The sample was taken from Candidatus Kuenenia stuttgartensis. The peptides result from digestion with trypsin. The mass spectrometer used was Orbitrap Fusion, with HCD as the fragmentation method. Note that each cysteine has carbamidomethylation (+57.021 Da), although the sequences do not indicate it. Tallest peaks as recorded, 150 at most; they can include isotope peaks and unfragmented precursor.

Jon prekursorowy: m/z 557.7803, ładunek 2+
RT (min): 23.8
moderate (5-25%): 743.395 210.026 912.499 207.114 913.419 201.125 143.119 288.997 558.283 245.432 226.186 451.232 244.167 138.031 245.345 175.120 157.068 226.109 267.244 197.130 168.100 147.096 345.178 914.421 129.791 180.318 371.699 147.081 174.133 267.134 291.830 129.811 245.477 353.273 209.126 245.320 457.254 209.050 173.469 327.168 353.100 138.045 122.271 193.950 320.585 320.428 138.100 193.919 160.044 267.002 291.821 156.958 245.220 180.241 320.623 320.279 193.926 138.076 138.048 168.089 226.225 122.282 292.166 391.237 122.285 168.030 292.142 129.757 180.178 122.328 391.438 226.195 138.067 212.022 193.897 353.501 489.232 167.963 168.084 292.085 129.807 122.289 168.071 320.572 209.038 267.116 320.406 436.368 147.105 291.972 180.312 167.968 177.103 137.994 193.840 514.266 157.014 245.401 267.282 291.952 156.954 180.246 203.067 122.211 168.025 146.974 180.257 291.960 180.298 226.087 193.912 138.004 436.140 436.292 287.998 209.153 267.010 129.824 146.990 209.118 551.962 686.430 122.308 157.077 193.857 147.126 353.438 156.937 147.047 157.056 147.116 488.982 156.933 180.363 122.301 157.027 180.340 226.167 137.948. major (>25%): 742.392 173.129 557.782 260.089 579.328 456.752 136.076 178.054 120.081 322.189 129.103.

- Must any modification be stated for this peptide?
  No reportable modification.

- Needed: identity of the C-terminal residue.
  R, that is, arginine.

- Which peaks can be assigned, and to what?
  y1 175.120; y2 322.189; y3 451.232; y4 579.328; y5 742.392; y5²⁺ 371.699; y7 912.499; y7²⁺ 456.752; y8²⁺ 514.266; b2 203.067; b3 260.089; prec²⁺ 557.782; imm(F) 120.081; imm(Y) 136.076; y7²⁺ 13C 457.254; prec²⁺ 13C 558.283; y5 13C 743.395

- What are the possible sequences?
  SDGIYKEFR
Match confidence: firm, 99%

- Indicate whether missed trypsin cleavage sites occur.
  1 skipped, after K6.